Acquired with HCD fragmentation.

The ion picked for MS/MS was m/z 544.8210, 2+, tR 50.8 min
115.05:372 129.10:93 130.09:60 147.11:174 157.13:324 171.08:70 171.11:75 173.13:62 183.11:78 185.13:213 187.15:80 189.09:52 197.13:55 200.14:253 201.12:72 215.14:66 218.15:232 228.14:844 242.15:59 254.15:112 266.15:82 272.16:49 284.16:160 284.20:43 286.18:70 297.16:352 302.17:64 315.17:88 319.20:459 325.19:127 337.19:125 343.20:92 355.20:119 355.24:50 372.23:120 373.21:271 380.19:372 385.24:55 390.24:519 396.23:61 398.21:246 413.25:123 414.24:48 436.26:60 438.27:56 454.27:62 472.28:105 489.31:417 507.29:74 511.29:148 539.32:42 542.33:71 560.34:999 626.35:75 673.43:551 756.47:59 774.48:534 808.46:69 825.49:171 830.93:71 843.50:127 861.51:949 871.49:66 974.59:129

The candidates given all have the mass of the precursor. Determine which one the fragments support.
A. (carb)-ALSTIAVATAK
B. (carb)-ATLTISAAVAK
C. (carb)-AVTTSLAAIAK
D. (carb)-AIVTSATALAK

A, sequence (carb)-ALSTIAVATAK. The counts of b and y ions that match are 14 for A, 5 for B, 8 for C and 7 for D.

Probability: 0.99
Assigned peaks: 115.05: b1, 129.10: y1-H2O, 130.09: y1-NH3, 147.11: y1, 157.13: internal IA-CO, 171.08: internal ST-H2O, 171.11: internal AV, 185.13: internal IA, 187.15: internal TI-CO, 189.09: internal ST, 197.13: internal TI-H2O, 200.14: a2, 201.12: y2-NH3, 215.14: internal TI, 218.15: y2, 228.14: b2, 242.15: internal AVA, 272.16: y6-NH3++, 284.20: internal IAV, 286.18: internal TIA, 297.16: b3-H2O, 302.17: y3-NH3, 315.17: b3, 319.20: y3, 343.20: internal AVAT, 355.24: internal IAVA, 372.23: y4-H2O, 373.21: y4-NH3, 385.24: internal TIAV, 390.24: y4, 398.21: b4-H2O, 472.28: y5-NH3, 489.31: y5, 511.29: b5-H2O, 542.33: y6-H2O, 560.34: y6, 673.43: y7, 756.47: y8-H2O, 774.48: y8, 843.50: y9-H2O, 861.51: y9, 871.49: b9, 974.59: y10